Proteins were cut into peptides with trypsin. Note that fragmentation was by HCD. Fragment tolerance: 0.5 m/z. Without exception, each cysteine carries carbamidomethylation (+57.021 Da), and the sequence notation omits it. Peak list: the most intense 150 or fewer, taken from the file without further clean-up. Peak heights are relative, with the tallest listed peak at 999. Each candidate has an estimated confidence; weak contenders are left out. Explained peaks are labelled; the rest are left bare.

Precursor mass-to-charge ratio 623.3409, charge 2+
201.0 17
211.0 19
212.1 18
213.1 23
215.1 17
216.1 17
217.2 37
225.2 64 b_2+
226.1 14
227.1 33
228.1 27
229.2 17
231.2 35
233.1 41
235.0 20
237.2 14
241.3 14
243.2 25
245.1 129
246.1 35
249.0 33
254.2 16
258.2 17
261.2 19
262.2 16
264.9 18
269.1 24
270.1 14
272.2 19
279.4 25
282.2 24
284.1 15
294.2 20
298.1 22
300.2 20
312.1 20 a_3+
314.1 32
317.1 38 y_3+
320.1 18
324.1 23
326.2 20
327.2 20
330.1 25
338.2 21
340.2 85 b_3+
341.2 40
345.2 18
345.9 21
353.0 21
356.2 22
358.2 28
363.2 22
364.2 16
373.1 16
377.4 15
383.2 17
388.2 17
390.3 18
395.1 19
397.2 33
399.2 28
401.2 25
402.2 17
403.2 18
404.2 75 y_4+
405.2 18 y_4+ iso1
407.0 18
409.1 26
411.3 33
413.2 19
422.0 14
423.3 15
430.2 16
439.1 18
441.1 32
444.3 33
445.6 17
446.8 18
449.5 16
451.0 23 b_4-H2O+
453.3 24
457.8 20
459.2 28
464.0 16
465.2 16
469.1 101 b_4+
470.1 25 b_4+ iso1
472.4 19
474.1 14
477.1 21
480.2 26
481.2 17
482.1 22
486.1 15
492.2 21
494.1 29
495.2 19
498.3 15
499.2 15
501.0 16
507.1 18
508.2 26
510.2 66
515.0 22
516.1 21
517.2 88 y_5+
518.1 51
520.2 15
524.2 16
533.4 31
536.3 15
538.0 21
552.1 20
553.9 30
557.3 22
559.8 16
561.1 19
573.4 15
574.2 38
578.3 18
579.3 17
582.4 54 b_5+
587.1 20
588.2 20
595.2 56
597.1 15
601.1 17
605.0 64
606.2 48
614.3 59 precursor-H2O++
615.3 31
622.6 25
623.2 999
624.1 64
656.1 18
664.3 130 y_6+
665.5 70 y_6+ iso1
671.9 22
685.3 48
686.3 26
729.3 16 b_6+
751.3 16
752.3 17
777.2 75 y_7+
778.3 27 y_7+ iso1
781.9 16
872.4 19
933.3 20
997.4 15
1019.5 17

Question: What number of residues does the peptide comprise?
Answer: Residue count: 11.

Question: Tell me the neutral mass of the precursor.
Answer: 1244.667 Da, found by subtracting 1.00728 from the m/z and multiplying the difference by 2.

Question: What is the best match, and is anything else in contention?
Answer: (pyro)-QIDELFLSAVK [near certain, 99%]

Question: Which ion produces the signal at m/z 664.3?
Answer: Peak m/z 664.3 -> y_6+: the last 6 residues (FLSAVK), charge 1+.

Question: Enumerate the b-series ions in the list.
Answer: b2, b3, b4, b5 and b6.

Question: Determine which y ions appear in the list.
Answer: y3, y4, y5, y6 and y7.

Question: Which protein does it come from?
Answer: 5-methyltetrahydropteroyltriglutamate--homocysteine methyltransferase (metE, P80877), residues 40 to 50.